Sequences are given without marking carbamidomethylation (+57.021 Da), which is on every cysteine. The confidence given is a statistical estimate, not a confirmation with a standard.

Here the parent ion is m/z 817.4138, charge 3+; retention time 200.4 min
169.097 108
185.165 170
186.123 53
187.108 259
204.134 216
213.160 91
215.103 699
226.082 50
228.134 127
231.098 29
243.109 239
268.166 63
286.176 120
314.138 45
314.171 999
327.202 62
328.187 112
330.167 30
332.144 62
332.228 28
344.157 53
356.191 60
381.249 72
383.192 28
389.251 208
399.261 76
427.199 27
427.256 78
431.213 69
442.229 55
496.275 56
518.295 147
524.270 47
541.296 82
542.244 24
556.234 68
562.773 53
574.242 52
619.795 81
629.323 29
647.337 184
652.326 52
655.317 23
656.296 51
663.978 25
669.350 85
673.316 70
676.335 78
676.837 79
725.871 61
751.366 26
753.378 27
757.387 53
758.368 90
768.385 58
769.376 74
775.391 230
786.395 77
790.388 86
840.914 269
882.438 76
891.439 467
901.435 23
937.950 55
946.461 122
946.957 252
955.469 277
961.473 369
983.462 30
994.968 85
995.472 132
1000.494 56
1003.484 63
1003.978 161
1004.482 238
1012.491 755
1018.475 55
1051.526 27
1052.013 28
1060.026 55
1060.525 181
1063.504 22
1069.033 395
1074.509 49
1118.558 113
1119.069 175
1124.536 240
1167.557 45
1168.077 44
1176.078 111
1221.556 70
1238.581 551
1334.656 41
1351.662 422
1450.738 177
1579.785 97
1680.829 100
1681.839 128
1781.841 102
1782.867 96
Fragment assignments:
b3: 314.171
y17^2: 1012.491
b2: 215.103
y10: 1238.581
y15^2: 891.439
y11: 1351.662
y18^2: 1069.033
y8: 961.473
y16^2: 955.469
y14^2: 840.914
a2: 187.108
y16-NH3^2: 946.957
y9: 1124.536
NQ internal: 243.109
y17-NH3^2 isotope: 1004.482
y7: 775.391
y2: 204.134
y4: 389.251
y6: 647.337
y18-NH3^2: 1060.525
y12: 1450.738
y19^2 isotope: 1119.069
VL-CO internal: 185.165
y17-NH3^2: 1003.978
y5: 518.295
y14 isotope: 1681.839
LN internal: 228.134
y16-H2O^2: 946.461
a3: 286.176
y19^2: 1118.558
DVL internal: 328.187
y20^2: 1176.078
y14: 1680.829
y13: 1579.785
VL internal: 213.160
y7-NH3: 758.368
y13^2: 790.388
b6: 669.350
b5: 541.296
y10^2: 619.795
y11^2 isotope: 676.837
b4: 427.256
y11^2: 676.335
y15-H2O^2: 882.438
a4: 399.261
y10-NH3: 1221.556
TTEV internal: 431.213
y17-H2O^2: 1003.484
TTE internal: 332.144
VLN internal: 327.202
y12^2: 725.871
LNQ internal: 356.191
b9: 1000.494
DVLN internal: 442.229
y18-H2O^2: 1060.026
y9^2: 562.773
y7-H2O: 757.387
NQT internal: 344.157
y2-H2O: 186.123
b6-NH3: 652.326
b5-NH3: 524.270
y20-NH3^2: 1167.557
b9-NH3: 983.462
TEV internal: 330.167
y6-H2O: 629.323
TE internal: 231.098
y3: 332.228
b7-NH3: 753.378
Candidates:
  VDVLNQTTEVINYWQEEGKGK 0.99
Formula: C108H168N28O37
Monoisotopic mass: 2449.2125 Da
Share of listed intensity explained: 87%
Cleavages seen: 19 of 20
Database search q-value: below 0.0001

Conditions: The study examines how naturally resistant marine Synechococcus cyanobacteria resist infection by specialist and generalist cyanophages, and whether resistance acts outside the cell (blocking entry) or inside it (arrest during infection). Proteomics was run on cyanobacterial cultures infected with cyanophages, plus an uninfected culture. The sample: organism: Synechococcus; treatment: cyanophage infection. The digest was prepared with trypsin. Data were collected with HCD fragmentation on Q Exactive.